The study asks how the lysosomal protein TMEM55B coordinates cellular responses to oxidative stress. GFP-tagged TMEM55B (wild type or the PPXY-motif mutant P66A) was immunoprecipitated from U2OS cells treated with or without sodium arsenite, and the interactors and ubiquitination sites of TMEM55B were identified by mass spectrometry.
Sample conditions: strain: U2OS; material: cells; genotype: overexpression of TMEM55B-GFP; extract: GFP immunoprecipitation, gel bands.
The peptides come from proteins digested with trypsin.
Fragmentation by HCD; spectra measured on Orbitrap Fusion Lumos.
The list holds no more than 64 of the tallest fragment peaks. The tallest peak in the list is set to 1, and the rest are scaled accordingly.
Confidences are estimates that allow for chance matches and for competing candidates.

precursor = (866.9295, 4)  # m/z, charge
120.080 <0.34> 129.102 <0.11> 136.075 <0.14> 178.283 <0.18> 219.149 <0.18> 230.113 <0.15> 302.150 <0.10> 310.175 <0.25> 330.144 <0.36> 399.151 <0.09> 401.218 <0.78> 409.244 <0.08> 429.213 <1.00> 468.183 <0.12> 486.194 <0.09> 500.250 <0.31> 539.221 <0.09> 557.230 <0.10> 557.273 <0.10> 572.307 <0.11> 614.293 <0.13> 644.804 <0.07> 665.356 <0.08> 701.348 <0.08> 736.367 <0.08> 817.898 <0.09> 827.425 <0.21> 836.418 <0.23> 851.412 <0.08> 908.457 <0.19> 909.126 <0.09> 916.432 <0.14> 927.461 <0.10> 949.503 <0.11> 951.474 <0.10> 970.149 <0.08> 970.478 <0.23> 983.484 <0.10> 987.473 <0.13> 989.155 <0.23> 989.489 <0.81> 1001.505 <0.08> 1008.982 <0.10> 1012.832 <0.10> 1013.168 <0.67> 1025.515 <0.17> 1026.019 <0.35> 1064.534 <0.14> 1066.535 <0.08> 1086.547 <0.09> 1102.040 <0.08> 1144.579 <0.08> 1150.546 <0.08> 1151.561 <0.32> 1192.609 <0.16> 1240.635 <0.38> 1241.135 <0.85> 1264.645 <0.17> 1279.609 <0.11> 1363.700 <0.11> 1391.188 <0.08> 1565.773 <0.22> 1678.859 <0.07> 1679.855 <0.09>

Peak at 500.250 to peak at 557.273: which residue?
The distance between the peaks is 57.023, which fits the residue mass of glycine (G), 57.021.

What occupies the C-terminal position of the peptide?
The residue is lysine (K).

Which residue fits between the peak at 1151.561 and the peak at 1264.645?
The spacing comes out at 113.084. That corresponds to leucine or isoleucine (L/I), residue mass 113.084.

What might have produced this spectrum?
  (-17.03)-QAFVAGGAGGGEPPHVPHHISDVLSDITYYVYK | almost certain

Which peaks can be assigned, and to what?
429.21 → b4
1241.14 → y21++ 13C
401.22 → a4
1240.64 → y21++
330.14 → b3
1026.02 → y17++ 13C
120.08 → imm. F
1151.56 → y9
500.25 → b5
310.18 → y2
989.16 → y28+++
836.42 → y6
970.48 → y27+++ 13C
1565.77 → y13
827.43 → y21+++
908.46 → y15++
1025.52 → y17++
1264.65 → y10
1064.53 → y8
136.08 → imm. Y
614.29 → b7
129.10 → y1-H2O
949.50 → y7
572.31 → y4
302.15 → a3
927.46 → y25+++
557.27 → b6
1012.83 → y29+++
1679.86 → y14 13C
665.36 → PPHVPH internal
409.24 → y3
970.15 → y27+++
1066.54 → y18-NH3++
1678.86 → y14